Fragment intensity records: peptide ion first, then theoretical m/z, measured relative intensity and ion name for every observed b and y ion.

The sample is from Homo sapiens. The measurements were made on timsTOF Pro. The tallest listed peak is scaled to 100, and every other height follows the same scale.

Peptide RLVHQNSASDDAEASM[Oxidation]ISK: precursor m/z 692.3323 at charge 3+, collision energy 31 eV
234.145; 16 [y_2],
317.693; 54 [b_5^2+],
369.261; 66 [b_3],
374.714; 81 [b_6^2+],
391.192; 31 [y_7^2+],
418.230; 25 [b_7^2+],
453.749; 57 [b_8^2+],
494.264; 26 [y_4],
497.265; 38 [b_9^2+],
506.320; 100 [b_4],
554.778; 57 [b_10^2+],
581.296; 61 [y_5],
585.253; 36 [y_11^2+],
612.292; 72 [b_11^2+],
634.378; 30 [b_5],
647.810; 100 [b_12^2+],
652.333; 47 [y_6],
664.288; 32 [y_13^2+],
712.332; 56 [b_13^2+],
747.850; 35 [b_14^2+],
748.421; 28 [b_6],
781.376; 13 [y_7],
791.366; 29 [b_15^2+],
852.413; 36 [y_8],
853.868; 32 [y_16^2+],
864.884; 31 [b_16^2+],
906.490; 16 [b_8],
921.426; 20 [b_17^2+],
967.440; 16 [y_9],
993.522; 22 [b_9],
1082.467; 24 [y_10],
1169.499; 30 [y_11],
1223.576; 46 [b_11],
1240.536; 16 [y_12],
1327.568; 33 [y_13]

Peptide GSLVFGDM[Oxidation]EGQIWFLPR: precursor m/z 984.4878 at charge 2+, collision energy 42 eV
258.145; 48 [b_3],
272.172; 100 [y_2],
357.213; 60 [b_4],
385.256; 71 [y_3],
504.282; 35 [b_5],
532.324; 31 [y_4],
561.303; 48 [b_6],
676.330; 12 [b_7],
718.404; 88 [y_5],
823.365; 26 [b_8],
831.488; 21 [y_6],
952.408; 5 [b_9],
959.546; 11 [y_7],
1009.430; 14 [b_10],
1016.568; 20 [y_8],
1137.488; 4 [b_11],
1145.610; 11 [y_9],
1250.572; 24 [b_12],
1407.673; 12 [y_11],
1464.694; 31 [y_12],
1583.720; 18 [b_14],
1611.762; 28 [y_13],
1696.804; 16 [b_15]

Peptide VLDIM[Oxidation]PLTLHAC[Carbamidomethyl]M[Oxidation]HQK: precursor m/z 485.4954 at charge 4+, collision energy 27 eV
275.171; 12 [y_2],
328.187; 84 [b_3],
412.230; 84 [y_3],
441.271; 22 [b_4],
464.200; 47 [y_7^2+],
559.266; 30 [y_4],
571.266; 100 [y_9^2+],
588.306; 66 [b_5],
627.808; 56 [y_10^2+],
676.334; 68 [y_11^2+],
685.359; 36 [b_6],
719.296; 94 [y_5],
749.852; 50 [y_12^2+],
790.333; 70 [y_6],
806.394; 56 [y_13^2+],
927.392; 54 [y_7],
1141.524; 23 [y_9]

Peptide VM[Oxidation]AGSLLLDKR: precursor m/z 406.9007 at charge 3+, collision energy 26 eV
303.214; 70 [y_2],
318.148; 21 [b_3],
379.250; 31 [y_6^2+],
418.241; 35 [y_3],
451.277; 12 [y_8^2+],
462.202; 32 [b_5],
486.795; 34 [y_9^2+],
531.325; 100 [y_4],
575.286; 15 [b_6],
644.409; 41 [y_5],
757.493; 65 [y_6],
844.525; 41 [y_7],
901.547; 21 [y_8],
972.584; 30 [y_9]

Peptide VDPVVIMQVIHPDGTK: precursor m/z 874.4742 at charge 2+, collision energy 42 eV
305.182; 48 [y_3],
312.155; 68 [b_3],
411.224; 99 [b_4],
420.209; 63 [y_4],
510.292; 92 [b_5],
517.262; 54 [y_5],
623.376; 68 [b_6],
654.321; 100 [y_6],
754.417; 60 [b_7],
767.405; 48 [y_7],
866.473; 31 [y_8],
882.475; 36 [b_8],
981.544; 26 [b_9],
994.532; 35 [y_9],
1094.628; 30 [b_10],
1125.572; 27 [y_10],
1231.687; 40 [b_11],
1238.656; 60 [y_11],
1337.725; 7 [y_12],
1436.793; 32 [y_13]

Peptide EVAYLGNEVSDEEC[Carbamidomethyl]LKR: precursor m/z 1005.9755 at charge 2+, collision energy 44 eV
229.118; 88 [b_2],
300.155; 27 [b_3],
303.214; 77 [y_2],
416.298; 64 [y_3],
463.219; 33 [b_4],
576.303; 73 [b_5],
576.329; 100 [y_4],
633.324; 76 [b_6],
747.367; 13 [b_7],
834.414; 56 [y_6],
876.410; 31 [b_8],
949.441; 32 [y_7],
975.478; 72 [b_9],
1036.473; 60 [y_8],
1135.541; 60 [y_9],
1264.584; 63 [y_10],
1435.622; 55 [b_13],
1435.648; 96 [y_12],
1548.732; 14 [y_13]

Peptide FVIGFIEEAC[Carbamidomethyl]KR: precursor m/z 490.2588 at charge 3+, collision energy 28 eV
247.144; 63 [b_2],
303.214; 61 [y_2],
332.166; 52 [y_5^2+],
417.250; 60 [b_4],
453.229; 64 [y_7^2+],
463.245; 23 [y_3],
526.763; 74 [y_8^2+],
534.282; 100 [y_4],
555.274; 68 [y_9^2+],
611.816; 55 [y_10^2+],
661.350; 48 [y_11^2+],
663.324; 49 [y_5],
792.367; 61 [y_6],
905.451; 50 [y_7],
1052.519; 29 [y_8],
1109.541; 42 [y_9]

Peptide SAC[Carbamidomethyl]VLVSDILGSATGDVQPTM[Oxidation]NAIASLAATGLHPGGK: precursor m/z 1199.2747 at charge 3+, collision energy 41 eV
319.107; 56 [b_3],
358.208; 51 [y_4],
418.175; 36 [b_4],
531.260; 11 [b_5],
590.328; 67 [y_13^2+],
608.352; 12 [y_6],
630.328; 22 [b_6],
646.870; 50 [y_14^2+],
665.373; 50 [y_7],
717.360; 61 [b_7],
766.421; 21 [y_8],
832.387; 44 [b_8],
837.458; 11 [y_9],
911.978; 42 [y_19^2+],
945.471; 23 [b_9],
976.007; 100 [y_20^2+],
1021.579; 53 [y_11],
1025.541; 61 [y_21^2+],
1058.555; 42 [b_10],
1083.055; 34 [y_22^2+],
1111.565; 69 [y_23^2+],
1115.577; 23 [b_11],
1162.089; 37 [y_24^2+],
1179.648; 10 [y_13],
1197.608; 72 [y_25^2+],
1202.609; 48 [b_12],
1241.124; 21 [y_26^2+],
1269.635; 58 [y_27^2+],
1326.177; 45 [y_28^2+],
1374.693; 53 [b_14],
1431.715; 9 [b_15],
1440.232; 28 [y_30^2+],
1533.282; 59 [y_32^2+],
1546.742; 29 [b_16]

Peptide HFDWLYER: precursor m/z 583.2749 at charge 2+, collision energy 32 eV
285.135; 56 [b_2],
304.162; 14 [y_2],
400.162; 26 [b_3],
467.225; 18 [y_3],
580.309; 45 [y_4],
586.241; 38 [b_4],
699.325; 36 [b_5],
766.388; 64 [y_5],
862.388; 16 [b_6],
881.415; 94 [y_6],
1028.484; 100 [y_7]

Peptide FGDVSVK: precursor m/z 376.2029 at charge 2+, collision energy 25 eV
320.124; 9 [b_3],
333.213; 34 [y_3],
432.282; 43 [y_4],
547.309; 43 [y_5],
604.330; 100 [y_6]

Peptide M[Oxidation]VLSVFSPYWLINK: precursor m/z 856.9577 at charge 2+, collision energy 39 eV
247.111; 45 [b_2],
261.156; 15 [y_2],
360.195; 100 [b_3],
374.240; 70 [y_3],
447.227; 40 [b_4],
487.324; 45 [y_4],
546.296; 10 [b_5],
673.403; 29 [y_5],
693.364; 9 [b_6],
780.396; 14 [b_7],
836.466; 16 [y_6],
933.519; 46 [y_7],
1020.551; 31 [y_8],
1040.512; 9 [b_9],
1167.620; 33 [y_9],
1226.591; 10 [b_10],
1266.688; 24 [y_10],
1339.676; 13 [b_11],
1353.720; 12 [y_11],
1466.804; 5 [y_12]

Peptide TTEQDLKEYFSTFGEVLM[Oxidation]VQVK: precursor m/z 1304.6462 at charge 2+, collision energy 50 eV
473.308; 62 [y_4],
575.231; 87 [b_5],
620.344; 58 [y_5],
733.428; 47 [y_6],
816.410; 55 [b_7],
945.452; 20 [b_8],
1018.560; 85 [y_9],
1108.516; 100 [b_9],
1255.584; 84 [b_10]

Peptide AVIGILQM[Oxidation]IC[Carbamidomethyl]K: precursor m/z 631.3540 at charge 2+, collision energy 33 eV
341.218; 100 [b_4],
454.302; 53 [b_5],
567.263; 88 [y_4],
695.321; 74 [y_5],
808.406; 82 [y_6],
921.490; 43 [y_7],
978.511; 62 [y_8],
1091.595; 82 [y_9]